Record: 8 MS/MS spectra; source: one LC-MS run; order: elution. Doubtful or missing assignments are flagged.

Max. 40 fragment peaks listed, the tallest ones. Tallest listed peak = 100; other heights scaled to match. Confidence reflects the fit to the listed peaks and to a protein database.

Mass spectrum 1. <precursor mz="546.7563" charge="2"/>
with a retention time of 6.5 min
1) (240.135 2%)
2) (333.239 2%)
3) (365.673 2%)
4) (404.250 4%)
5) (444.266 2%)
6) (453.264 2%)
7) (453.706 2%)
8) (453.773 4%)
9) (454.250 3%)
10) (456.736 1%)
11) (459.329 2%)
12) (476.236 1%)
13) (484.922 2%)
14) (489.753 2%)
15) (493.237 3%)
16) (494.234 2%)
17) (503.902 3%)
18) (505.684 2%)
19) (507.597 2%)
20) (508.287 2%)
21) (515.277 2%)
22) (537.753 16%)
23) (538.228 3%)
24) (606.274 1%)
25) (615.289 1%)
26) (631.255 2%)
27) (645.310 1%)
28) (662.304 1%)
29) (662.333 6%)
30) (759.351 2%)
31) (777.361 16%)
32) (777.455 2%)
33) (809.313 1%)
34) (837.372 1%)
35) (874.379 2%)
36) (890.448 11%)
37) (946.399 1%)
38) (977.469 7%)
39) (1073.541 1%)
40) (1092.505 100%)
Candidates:
- DSLDEEKEK (99%)
Molecular formula: C44H73N11O21; Monoisotopic mass: 1091.4982 Da; Order taken from the database: K7-E8
Matched peaks:
* 404.25 = y3
* 515.28 = y4-H2O
* 537.75 = parent-H2O²⁺
* 645.31 = y5-NH3
* 662.33 = y5
* 759.35 = y6-H2O
* 777.36 = y6
* 890.45 = y7
* 946.40 = b8
* 977.47 = y8
* 1092.51 = parent

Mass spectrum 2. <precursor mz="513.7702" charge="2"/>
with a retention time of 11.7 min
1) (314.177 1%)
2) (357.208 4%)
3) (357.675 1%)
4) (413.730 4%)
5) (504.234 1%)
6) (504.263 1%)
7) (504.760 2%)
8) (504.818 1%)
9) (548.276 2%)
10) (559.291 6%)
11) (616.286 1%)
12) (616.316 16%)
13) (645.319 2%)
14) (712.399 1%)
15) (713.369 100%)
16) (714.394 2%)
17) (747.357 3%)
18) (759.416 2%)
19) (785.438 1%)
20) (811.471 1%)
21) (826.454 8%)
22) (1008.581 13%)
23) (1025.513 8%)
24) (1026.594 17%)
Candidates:
- EALPGGGQAAR (90%)
Molecular formula: C42H71N15O15; Monoisotopic mass: 1025.5254 Da; Order taken from the database: E1-A2, G6-R11
Matched peaks:
* 413.73 = y9²⁺
* 504.76 = parent-H2O²⁺
* 559.29 = y6
* 616.32 = y7
* 713.37 = y8
* 826.45 = y9

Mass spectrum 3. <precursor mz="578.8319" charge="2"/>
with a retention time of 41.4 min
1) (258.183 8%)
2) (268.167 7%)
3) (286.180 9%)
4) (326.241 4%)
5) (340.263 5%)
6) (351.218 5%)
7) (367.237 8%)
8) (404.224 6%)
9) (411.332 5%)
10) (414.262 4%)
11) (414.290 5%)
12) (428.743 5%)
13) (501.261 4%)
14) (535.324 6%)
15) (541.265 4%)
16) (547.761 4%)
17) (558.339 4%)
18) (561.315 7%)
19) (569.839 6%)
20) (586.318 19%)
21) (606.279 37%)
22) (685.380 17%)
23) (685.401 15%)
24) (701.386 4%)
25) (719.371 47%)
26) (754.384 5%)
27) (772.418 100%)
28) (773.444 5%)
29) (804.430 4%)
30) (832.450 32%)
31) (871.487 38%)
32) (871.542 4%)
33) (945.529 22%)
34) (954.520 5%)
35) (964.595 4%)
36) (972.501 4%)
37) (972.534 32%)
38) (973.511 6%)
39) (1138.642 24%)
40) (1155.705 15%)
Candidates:
- ALTVSVGDGLPK (90%)
Molecular formula: C51H89N13O17; Monoisotopic mass: 1155.6499 Da; Order taken from the database: A1-L2, G7-K12
Matched peaks:
* 258.18 = a3
* 268.17 = b3-H2O
* 367.24 = b4-H2O
* 586.32 = y6
* 685.38 = y7
* 772.42 = y8
* 871.49 = y9
* 954.52 = y10-H2O
* 972.53 = y10

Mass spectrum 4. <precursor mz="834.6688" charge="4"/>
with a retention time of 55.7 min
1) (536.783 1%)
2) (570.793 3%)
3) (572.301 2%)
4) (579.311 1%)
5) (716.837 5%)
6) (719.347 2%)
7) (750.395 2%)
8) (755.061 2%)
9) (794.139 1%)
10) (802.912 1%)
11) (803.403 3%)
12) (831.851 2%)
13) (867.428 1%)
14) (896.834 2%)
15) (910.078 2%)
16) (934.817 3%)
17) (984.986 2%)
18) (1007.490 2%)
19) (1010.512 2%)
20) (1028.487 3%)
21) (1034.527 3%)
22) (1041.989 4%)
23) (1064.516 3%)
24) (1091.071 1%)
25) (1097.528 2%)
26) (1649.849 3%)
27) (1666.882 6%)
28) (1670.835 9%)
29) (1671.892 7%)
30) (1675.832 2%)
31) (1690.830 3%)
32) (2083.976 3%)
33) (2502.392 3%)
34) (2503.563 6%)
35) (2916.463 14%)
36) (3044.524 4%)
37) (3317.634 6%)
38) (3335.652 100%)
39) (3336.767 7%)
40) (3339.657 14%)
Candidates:
- GAYQNDEIKHIYTLSYADLSASYKADTVAK (60%)
- something unlisted (40%)
Matched peaks:
* 570.79 = y11²⁺
* 716.84 = b12²⁺
* 867.43 = b15²⁺
* 934.82 = y25³⁺
* 1041.99 = b18²⁺
* 2916.46 = y26
* 3044.52 = y27
* 3335.65 = parent

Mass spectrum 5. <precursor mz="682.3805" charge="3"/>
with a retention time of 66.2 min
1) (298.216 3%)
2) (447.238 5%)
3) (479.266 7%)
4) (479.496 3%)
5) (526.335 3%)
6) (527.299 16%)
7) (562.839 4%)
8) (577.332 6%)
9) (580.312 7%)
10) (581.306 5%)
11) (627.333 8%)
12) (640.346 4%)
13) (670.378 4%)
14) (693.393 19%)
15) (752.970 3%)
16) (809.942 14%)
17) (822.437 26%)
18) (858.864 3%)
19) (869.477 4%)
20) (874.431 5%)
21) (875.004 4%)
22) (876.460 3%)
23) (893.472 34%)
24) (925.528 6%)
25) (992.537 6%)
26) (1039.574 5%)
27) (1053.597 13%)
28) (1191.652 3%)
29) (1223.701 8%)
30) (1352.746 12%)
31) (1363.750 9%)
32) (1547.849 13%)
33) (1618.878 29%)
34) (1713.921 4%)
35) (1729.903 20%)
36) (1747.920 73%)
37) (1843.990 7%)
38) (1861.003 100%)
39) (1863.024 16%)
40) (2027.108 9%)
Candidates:
- ALIEAEKVAQVAEITFGQK (99%)
Molecular formula: C92H153N23O29; Monoisotopic mass: 2044.1205 Da; Order taken from the database: A1-L2, K7-V8, G17-K19
Matched peaks:
* 298.22 = b3
* 447.24 = y8²⁺
* 479.27 = y4
* 527.30 = b10²⁺
* 580.31 = y5
* 627.33 = b6
* 693.39 = y6
* 809.94 = y15²⁺
* 822.44 = y7
* 876.46 = y8-NH3
* 893.47 = y8
* 925.53 = b9
* 992.54 = y9
* 1053.60 = b10
* 1191.65 = y11
* 1223.70 = b12
* 1352.75 = b13
* 1547.85 = y14
* 1618.88 = y15
* 1713.92 = b16
* 1729.90 = y16-H2O
* 1747.92 = y16
* 1843.99 = y17-NH3
* 1861.00 = y17

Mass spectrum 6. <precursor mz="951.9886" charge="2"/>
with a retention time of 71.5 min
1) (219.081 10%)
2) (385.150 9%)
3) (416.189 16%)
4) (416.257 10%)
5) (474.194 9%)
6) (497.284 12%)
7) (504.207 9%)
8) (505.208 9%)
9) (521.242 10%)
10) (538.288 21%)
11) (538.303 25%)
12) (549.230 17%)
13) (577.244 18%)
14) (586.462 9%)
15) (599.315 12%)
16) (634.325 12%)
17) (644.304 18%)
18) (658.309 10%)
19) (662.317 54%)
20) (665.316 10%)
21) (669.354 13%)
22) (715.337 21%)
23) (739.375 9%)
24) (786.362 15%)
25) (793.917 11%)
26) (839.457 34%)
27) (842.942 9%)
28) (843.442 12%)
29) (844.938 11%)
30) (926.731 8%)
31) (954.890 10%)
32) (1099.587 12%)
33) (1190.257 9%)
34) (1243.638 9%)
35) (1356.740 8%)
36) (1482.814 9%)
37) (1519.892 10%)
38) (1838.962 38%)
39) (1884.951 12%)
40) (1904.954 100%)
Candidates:
- AM(ox)TTGAIAAM(ox)LSTILYSR (90%)
Molecular formula: C81H139N21O27S2; Monoisotopic mass: 1901.9591 Da; Order taken from the database: A1-M2, G5-A6, M10-L11, S12-I14, L15-R18
Matched peaks:
* 219.08 = b2
* 521.24 = a6
* 538.30 = y4
* 549.23 = b6
* 634.33 = a7
* 644.30 = b7-H2O
* 662.32 = b7
* 669.35 = y12-NH3²⁺
* 715.34 = b8-H2O
* 839.46 = y7
* 842.94 = y16²⁺
* 843.44 = y16²⁺ M+1
* 1099.59 = y9
* 1482.81 = y14

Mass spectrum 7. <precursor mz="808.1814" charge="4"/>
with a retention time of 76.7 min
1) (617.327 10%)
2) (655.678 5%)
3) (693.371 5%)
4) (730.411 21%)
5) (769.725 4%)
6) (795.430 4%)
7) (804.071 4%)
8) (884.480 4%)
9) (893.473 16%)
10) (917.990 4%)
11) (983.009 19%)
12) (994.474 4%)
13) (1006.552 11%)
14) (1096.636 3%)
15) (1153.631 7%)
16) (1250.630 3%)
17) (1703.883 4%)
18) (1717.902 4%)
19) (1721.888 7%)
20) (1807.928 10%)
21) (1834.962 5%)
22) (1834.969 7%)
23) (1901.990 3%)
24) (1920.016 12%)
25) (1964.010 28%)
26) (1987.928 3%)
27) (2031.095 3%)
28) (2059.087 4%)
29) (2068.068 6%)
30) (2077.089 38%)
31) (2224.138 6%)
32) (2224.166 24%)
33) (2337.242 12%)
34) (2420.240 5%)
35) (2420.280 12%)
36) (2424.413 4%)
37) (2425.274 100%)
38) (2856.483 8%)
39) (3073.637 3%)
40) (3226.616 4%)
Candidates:
- GVPVKVTNVGDGTTHSTALELFLYLNEVAGK (90%)
Molecular formula: C145H233N37O46; Monoisotopic mass: 3228.7030 Da; Order taken from the database: G1-V2, P3-H15, S16-A18, N26-E27, V28-K31
Matched peaks:
* 617.33 = y6
* 730.41 = y7
* 884.48 = y16²⁺
* 893.47 = y8
* 917.99 = b19²⁺
* 1006.55 = y9
* 1153.63 = y10
* 1703.88 = b18-H2O
* 1721.89 = b18
* 1834.97 = b19
* 1964.01 = b20
* 2059.09 = b21-H2O
* 2077.09 = b21
* 2224.17 = b22
* 2337.24 = b23
* 2856.48 = b27
* 3073.64 = y29

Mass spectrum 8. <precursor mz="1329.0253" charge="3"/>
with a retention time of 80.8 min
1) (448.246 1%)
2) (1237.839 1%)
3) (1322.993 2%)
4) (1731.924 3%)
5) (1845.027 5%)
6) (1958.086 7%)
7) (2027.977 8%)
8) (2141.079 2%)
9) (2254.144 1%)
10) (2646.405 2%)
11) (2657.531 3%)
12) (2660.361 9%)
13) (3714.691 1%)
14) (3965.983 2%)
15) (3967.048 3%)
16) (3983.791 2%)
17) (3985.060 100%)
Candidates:
- ILEIPYKGEELSM(ox)LVLLPNEVDGLQELEDQLTAEK (60%)
- something unlisted (40%)
Matched peaks:
* 448.25 = y4
* 1731.92 = b15
* 1845.03 = b16
* 1958.09 = b17
* 2027.98 = y18
* 2141.08 = y19
* 2254.14 = y20
* 3985.06 = parent

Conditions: Biological source: Bos taurus. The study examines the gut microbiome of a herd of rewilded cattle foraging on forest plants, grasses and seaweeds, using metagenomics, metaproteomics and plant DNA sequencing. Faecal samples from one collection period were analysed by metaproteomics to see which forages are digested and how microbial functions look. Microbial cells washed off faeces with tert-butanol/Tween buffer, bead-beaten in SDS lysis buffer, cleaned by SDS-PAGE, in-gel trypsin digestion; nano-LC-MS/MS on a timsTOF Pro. Sample conditions: material: feces; setting: rewilded free-ranging herd, forest and coastal foraging; extract: microbial cell protein, in-gel tryptic digest. The enzyme used for digestion was trypsin. Recorded on timsTOF Pro.